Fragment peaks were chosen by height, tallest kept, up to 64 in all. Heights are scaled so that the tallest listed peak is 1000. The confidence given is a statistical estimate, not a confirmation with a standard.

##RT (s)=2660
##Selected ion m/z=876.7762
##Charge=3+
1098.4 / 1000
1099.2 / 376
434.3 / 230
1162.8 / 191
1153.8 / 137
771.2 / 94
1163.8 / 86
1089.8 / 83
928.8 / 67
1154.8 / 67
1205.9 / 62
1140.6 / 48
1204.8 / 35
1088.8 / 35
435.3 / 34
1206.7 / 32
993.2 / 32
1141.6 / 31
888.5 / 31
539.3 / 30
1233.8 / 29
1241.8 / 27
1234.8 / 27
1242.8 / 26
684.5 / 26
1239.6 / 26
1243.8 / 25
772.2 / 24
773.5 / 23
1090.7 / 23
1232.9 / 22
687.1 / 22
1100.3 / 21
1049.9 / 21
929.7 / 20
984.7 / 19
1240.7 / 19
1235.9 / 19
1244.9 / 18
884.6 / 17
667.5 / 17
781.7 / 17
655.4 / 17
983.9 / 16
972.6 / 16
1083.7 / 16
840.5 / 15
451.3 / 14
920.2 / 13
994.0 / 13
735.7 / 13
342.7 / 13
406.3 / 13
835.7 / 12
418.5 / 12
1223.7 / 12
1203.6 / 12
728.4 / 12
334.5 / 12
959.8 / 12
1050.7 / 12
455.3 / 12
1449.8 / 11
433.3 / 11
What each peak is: 684.5 -> y5+, 771.2 -> y14++, 928.8 -> y17++, 993.2 -> y18++, 1049.9 -> y19++, 1098.4 -> y20++, 434.3 -> b1+, 773.5 -> b4+, 888.5 -> b5+, 687.1 -> b10++, 539.3 -> y4-NH3+, 1239.6 -> y11-NH3+, 435.3 -> b1+ iso1, 1240.7 -> y11-NH3+ iso1
Assignment: [+304.2054]-EPLEDAEANVVGSEAEQPQRR
Estimated probability: 0.99
Mods: an iTRAQ 8-plex tag on the N-terminus | Molecular formula: C102[13C]7H178N33[15N]O41 | Theoretical neutral mass: 2627.3094 Da | Precursor error: -1.0 ppm | Bond coverage: 8 of 20 | Order not shown by the fragments: A6-E7, A8-V10, V11-E16, Q17-R21

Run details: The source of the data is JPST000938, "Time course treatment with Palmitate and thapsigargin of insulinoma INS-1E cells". Sample source (organism): Rattus rattus. Recorded for this sample: material: INS-1E insulinoma cells; strain: INS-1E. Proteolytic enzyme: trypsin. Instrument: LTQ Orbitrap Velos (fragmentation by CID). Low-resolution MS/MS; allow 0.5 m/z on fragment masses.